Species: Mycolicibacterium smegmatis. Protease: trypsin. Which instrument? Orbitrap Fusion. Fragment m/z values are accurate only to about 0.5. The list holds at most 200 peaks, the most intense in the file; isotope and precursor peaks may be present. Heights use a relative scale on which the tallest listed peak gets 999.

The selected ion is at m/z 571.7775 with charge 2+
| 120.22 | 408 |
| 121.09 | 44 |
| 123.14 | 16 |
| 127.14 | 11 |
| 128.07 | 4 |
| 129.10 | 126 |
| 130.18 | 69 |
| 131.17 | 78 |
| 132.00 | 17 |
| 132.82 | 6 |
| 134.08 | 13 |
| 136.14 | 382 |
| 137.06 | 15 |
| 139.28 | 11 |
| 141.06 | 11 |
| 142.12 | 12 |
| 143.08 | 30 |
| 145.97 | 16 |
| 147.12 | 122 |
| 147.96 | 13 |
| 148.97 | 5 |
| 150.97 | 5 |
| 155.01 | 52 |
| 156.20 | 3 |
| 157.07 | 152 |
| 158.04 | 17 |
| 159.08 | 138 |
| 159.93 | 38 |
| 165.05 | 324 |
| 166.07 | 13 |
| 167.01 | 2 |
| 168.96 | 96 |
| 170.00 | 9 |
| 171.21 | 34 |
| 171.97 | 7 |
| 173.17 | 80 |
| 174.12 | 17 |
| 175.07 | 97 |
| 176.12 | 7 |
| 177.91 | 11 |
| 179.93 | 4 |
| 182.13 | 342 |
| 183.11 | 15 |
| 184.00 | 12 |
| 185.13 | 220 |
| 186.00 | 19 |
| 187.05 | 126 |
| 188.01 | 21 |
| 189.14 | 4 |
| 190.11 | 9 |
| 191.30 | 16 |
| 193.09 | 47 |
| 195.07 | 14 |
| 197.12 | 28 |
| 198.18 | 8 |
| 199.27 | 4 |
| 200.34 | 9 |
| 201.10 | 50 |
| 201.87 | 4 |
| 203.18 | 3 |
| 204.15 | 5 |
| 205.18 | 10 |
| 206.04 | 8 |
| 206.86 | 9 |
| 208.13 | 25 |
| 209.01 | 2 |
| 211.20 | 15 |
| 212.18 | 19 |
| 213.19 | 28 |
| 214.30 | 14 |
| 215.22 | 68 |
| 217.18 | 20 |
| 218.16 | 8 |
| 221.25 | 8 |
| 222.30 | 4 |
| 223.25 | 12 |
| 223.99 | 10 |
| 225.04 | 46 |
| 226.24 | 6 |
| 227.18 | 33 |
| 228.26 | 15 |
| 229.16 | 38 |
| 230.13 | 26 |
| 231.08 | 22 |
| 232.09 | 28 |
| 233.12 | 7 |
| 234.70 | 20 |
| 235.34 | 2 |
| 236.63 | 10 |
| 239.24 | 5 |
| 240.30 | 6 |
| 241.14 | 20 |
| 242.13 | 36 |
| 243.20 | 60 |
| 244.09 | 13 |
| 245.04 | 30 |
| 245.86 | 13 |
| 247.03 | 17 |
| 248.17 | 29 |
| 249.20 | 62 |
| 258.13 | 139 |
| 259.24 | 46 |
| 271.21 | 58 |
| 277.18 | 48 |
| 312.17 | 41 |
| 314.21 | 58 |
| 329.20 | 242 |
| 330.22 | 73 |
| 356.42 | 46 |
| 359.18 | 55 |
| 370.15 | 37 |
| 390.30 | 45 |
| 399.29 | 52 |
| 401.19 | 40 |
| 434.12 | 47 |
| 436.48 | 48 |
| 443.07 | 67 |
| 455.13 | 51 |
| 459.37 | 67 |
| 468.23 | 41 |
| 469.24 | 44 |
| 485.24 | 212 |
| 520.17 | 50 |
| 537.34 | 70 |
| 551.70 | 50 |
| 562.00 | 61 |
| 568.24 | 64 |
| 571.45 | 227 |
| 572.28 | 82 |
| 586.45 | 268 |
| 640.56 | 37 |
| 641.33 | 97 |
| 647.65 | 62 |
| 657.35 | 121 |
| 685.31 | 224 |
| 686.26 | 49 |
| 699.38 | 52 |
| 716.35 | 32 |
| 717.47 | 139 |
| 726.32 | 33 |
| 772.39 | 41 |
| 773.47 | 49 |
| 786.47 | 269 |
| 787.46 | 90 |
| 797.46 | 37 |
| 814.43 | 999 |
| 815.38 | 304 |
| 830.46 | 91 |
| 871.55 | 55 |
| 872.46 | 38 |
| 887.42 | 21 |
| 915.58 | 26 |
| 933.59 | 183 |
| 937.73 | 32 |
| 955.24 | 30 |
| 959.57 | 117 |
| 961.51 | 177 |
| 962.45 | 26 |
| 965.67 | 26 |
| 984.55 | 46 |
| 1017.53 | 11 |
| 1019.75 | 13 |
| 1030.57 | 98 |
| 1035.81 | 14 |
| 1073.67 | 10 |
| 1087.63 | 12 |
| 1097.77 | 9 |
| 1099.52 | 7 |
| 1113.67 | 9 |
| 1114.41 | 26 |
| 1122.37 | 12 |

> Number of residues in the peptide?
The peptide has 9 residues.

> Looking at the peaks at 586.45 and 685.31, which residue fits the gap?
A difference of 98.86 is observed; it matches valine (V), residue mass 99.07.

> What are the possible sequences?
NRVDTVEFY
ID confidence: secure, 99%

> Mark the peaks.
F immonium 120.22
Y immonium 136.14
y1-NH3 165.05
y1 182.13
a2 243.20
b2 271.21
y2 329.20
b4-NH3 468.23
b4 485.24
b5-H2O 568.24
b5 586.45
b6 685.31
b6 13C 686.26
y6 773.47
a7 786.47
b7-NH3 797.46
b7 814.43
b7 13C 815.38
b8 961.51
b8 13C 962.45

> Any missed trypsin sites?
Yes, 1; the enzyme did not cut after R2.

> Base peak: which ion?
Assignment for m/z 814.43: b7, i.e. the first 7 residues (NRVDTVE), charge 1+.